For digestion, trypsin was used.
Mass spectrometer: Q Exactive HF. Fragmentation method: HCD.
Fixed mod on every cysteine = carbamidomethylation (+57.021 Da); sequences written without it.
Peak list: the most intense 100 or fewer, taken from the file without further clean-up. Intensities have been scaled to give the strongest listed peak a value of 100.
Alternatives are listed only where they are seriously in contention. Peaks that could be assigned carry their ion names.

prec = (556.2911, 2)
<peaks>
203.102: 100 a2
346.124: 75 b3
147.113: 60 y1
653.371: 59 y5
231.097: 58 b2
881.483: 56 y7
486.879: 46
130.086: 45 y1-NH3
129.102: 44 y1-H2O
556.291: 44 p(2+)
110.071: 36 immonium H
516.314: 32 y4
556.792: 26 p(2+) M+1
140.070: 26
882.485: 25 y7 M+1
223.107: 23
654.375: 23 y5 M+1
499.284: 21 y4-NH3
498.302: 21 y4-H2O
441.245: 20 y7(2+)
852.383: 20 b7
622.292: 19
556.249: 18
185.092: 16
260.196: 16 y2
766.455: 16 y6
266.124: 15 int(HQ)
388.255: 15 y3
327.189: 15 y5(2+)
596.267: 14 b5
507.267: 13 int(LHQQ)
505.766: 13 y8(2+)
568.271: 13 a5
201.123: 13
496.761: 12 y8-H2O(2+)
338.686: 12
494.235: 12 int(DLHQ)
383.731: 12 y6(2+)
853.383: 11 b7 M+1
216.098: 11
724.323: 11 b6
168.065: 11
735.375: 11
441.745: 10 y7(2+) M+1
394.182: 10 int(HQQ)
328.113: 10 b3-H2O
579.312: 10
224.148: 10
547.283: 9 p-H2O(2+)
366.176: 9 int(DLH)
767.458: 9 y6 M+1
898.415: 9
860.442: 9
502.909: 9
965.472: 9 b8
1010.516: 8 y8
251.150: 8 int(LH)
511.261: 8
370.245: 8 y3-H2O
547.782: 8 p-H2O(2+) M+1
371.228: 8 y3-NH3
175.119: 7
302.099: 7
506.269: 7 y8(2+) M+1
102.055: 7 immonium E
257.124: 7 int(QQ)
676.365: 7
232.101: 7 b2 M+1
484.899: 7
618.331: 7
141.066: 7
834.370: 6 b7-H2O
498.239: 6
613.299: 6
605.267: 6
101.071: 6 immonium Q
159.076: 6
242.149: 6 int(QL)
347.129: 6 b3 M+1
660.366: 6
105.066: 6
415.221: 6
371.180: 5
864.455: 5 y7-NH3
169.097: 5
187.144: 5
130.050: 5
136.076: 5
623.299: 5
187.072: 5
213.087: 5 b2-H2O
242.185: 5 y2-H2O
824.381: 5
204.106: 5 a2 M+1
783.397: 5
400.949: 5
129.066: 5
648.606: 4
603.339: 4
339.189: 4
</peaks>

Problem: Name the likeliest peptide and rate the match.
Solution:
- TEDLHQQLK: very strong

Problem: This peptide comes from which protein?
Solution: Probable N-acetyl-gamma-glutamyl-phosphate reductase, chloroplastic (At2g19940, Q93Z70, Arabidopsis thaliana), residues 311 to 319 (not unique: other genes encoding it, 2).

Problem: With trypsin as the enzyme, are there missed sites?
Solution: The peptide contains none.